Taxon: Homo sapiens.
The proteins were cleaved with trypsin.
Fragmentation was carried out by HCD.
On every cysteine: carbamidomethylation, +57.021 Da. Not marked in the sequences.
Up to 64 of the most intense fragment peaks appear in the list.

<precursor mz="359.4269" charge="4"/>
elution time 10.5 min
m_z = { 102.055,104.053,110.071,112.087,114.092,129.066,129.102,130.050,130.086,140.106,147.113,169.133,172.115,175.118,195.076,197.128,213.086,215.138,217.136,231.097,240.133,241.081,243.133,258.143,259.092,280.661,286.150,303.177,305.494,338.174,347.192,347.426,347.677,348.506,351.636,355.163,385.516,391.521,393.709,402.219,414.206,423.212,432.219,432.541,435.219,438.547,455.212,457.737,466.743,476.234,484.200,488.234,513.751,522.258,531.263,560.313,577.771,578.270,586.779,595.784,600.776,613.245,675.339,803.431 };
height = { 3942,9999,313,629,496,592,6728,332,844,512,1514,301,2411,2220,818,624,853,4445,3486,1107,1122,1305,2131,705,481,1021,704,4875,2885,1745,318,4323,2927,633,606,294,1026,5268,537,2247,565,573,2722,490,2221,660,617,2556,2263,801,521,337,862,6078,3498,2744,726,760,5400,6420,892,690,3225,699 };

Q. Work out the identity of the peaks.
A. y1+ (175.118) | y2+ (303.177) | y3+ (432.219) | y4+ (560.313) | y4++ (280.661) | y5+ (675.339) | y5++ (338.174) | y6+ (803.431) | y6++ (402.219) | y7++ (466.743) | y8++ (531.263) | y9++ (595.784) | y10+++ (435.219) | y2-NH3+ (286.150) | y3-H2O+ (414.206) | y6-NH3++ (393.709) | y7-H2O++ (457.737) | y8-H2O++ (522.258) | y9-H2O++ (586.779) | a2+ (217.136) | int LE-CO (215.138) | int EE-CO (231.097) | int EK-H2O (240.133) | int EE-H2O (241.081) | int LE (243.133) | int EK (258.143) | int EE (259.092) | E immonium (102.055) | M immonium (104.053) | R-NH3 immonium (112.087)

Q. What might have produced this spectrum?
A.
  MLEEEKDKEQR | 0.99

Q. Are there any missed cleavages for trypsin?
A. The count is 2, after K6 and K8.

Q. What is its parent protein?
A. Ubinuclein-1 (UBN1, Q9NPG3), residues 478 to 488.

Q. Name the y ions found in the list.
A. y1, y2, y3, y4, y5, y6, y7, y8, y9 and y10.